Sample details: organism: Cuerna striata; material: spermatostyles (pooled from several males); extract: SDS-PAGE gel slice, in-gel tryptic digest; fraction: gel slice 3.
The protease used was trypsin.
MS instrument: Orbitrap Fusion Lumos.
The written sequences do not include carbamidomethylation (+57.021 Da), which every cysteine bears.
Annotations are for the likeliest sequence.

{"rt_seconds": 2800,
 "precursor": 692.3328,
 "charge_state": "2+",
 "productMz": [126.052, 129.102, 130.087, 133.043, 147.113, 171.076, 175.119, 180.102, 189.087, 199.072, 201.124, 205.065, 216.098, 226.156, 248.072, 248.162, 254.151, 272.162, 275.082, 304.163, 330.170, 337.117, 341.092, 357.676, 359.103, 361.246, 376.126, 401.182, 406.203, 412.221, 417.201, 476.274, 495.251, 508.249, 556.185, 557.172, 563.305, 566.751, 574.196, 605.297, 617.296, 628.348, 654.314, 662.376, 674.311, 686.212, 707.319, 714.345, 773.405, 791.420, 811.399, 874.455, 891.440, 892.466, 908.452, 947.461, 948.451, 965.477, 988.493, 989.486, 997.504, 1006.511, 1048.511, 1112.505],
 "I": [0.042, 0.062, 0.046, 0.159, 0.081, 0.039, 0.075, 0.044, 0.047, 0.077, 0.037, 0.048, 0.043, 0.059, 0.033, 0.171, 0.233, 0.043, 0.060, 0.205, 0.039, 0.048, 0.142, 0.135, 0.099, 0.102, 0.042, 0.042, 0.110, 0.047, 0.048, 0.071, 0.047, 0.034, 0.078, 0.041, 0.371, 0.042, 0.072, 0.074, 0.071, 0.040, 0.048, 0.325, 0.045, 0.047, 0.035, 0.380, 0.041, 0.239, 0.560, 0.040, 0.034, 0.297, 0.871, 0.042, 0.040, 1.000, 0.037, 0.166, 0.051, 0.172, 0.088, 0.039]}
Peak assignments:
- y1 +R, 175.119
- y2 +E, 304.163
- y5 +PTD, 617.296
- y6 +P, 714.345
- y6^2, 357.676
- y7 +P, 811.399
- y7^2, 406.203
- y8 +P, 908.452
- y10 +M[Oxidation]G, 1112.505
- b3 +GTL, 272.162
- b10, 965.477
- y3-18, 401.182
- y9-17, 948.451
- y10-64, 1048.511
- b3-18, 254.151
- b5-64, 412.221
- int. M[Oxidation]G, 205.065
- int. PPPPTD, 605.297
Proposed peptide: GTLM[Oxidation]GPPPPTDER
Confidence: very strong, 99%
Mods: oxidation on M4
Chemical formula: C58H94N16O21S
Calculated monoisotopic mass: 1382.6500 Da
Precursor error: +0.7 ppm
Explained intensity: 51%
Bonds covered: 8 of 12
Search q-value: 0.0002
Observed mass: 1382.651 Da
Residues the ladder does not order: G1-L3, M4-G5, P9-T10